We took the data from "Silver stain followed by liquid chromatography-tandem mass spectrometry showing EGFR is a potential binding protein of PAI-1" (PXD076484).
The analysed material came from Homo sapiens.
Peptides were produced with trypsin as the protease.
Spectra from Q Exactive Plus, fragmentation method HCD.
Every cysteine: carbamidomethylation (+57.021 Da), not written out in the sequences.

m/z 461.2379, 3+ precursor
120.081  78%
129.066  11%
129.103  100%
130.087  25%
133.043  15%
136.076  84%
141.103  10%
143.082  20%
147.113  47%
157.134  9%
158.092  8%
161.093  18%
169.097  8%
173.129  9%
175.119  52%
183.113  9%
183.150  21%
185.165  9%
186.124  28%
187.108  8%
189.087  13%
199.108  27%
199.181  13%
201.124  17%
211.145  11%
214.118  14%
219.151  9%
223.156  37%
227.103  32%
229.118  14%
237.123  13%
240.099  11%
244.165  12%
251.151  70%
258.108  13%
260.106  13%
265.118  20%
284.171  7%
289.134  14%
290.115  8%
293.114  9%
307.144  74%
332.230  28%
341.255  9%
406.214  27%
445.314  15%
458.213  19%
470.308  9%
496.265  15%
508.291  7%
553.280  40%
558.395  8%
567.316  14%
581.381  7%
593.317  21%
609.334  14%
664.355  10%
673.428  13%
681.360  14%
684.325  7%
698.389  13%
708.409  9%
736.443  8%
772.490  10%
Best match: KLVENGGMFVCK [high]
Elemental formula: C60H100N16O17S2
Error: +1.8 ppm
Bonds covered: 6 of 11
Source protein: Transcription elongation factor SPT5 (SUPT5H, O00267)
Species: Homo sapiens
Ion assignments:
120.081  78% immonium F
129.066  11% none
129.103  100% y1-H2O
130.087  25% y1-NH3
133.043  15% immonium C(cam)
136.076  84% none
141.103  10% none
143.082  20% none
147.113  47% y1
157.134  9% none
158.092  8% none
161.093  18% none
169.097  8% none
173.129  9% none
175.119  52% none
183.113  9% none
183.150  21% none
185.165  9% none
186.124  28% none
187.108  8% none
189.087  13% none
199.108  27% none
199.181  13% none
201.124  17% none
211.145  11% none
214.118  14% none
219.151  9% none
223.156  37% none
227.103  32% none
229.118  14% none
237.123  13% none
240.099  11% none
244.165  12% none
251.151  70% none
258.108  13% none
260.106  13% none
265.118  20% none
284.171  7% none
289.134  14% y2-H2O
290.115  8% y2-NH3
293.114  9% none
307.144  74% y2
332.230  28% none
341.255  9% b3
406.214  27% y3
445.314  15% none
458.213  19% none
470.308  9% none
496.265  15% none
508.291  7% none
553.280  40% y4
558.395  8% none
567.316  14% b5-NH3
581.381  7% none
593.317  21% none
609.334  14% none
664.355  10% none
673.428  13% none
681.360  14% b7-NH3
684.325  7% y5
698.389  13% b7
708.409  9% none
736.443  8% none
772.490  10% none